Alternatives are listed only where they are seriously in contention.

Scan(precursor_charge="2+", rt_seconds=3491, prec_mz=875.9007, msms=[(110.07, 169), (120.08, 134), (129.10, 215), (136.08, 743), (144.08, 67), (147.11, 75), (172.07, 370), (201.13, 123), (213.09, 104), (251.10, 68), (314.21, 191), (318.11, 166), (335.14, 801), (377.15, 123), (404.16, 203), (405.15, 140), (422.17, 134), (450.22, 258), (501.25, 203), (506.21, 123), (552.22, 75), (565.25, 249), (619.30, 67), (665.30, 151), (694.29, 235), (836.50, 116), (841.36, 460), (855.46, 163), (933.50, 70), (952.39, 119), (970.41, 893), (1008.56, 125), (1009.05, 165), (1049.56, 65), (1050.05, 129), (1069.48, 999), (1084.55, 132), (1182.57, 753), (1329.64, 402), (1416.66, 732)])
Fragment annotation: 147.11 y(1) +K, 450.22 y(4) +STD, 565.25 y(5) +D, 694.29 y(6) +E, 841.36 y(7) +F, 970.41 y(8) +E, 1069.48 y(9) +V, 1182.57 y(10) +L, 1329.64 y(11) +F, 1416.66 y(12) +S, 172.07 b(2) +NG, 335.14 b(3) +Y, 422.17 b(4) +S, 129.10 y(1)-H2O, 952.39 y(8)-H2O, 318.11 b(3)-NH3, 404.16 b(4)-H2O, 405.15 b(4)-NH3, 665.30 b(6)-NH3, 144.08 a(2), 251.10 internal YS, 120.08 immonium F, 136.08 immonium Y
Rank 1: NGYSFLVEFEDSTDK - confident, 99%
Mods: none | Precursor mass error: +7.7 ppm

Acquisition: The sample analysed here came from Homo sapiens. Note that fragmentation was by HCD.